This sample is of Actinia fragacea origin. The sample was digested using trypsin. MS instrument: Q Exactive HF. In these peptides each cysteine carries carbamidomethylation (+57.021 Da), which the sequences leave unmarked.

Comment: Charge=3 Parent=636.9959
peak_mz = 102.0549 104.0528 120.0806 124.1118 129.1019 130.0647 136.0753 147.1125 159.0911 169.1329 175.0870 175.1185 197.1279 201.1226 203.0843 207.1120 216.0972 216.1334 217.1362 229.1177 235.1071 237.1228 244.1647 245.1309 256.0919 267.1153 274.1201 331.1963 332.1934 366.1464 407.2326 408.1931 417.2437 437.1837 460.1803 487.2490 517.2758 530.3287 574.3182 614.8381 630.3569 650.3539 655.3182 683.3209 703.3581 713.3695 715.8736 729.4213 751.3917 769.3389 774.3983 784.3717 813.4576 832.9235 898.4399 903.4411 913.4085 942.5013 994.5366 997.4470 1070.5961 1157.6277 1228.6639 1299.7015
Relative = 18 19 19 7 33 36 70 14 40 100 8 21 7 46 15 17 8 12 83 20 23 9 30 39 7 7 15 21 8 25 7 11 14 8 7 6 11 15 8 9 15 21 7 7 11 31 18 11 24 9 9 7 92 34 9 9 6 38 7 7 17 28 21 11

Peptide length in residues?
16 residues long.

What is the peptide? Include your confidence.
LMYAMAASKEPWILER
Estimated probability: 99%
Runners-up: nothing close

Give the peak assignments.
[(102.0549, "imm(E)"), (104.0528, "imm(M)"), (136.0753, "imm(Y)"), (159.0911, "imm(W)"), (175.1185, "y1"), (203.0843, "internal AM"), (207.1120, "internal YA-28"), (216.1334, "internal SK"), (217.1362, "a2"), (235.1071, "internal YA"), (245.1309, "b2"), (274.1201, "internal AMA"), (366.1464, "internal MYA"), (407.2326, "y6^2"), (408.1931, "b3"), (417.2437, "y3"), (437.1837, "internal YAMA"), (530.3287, "y4"), (614.8381, "y10^2"), (650.3539, "y11^2"), (715.8736, "y12^2"), (751.3917, "y13^2"), (813.4576, "y6"), (832.9235, "y14^2"), (898.4399, "y15^2"), (942.5013, "y7"), (1070.5961, "y8"), (1157.6277, "y9"), (1228.6639, "y10"), (1299.7015, "y11")]

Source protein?
Aminopeptidase (LOC116295370, A0A6P8I2F1, Actinia tenebrosa), residues 810 to 825.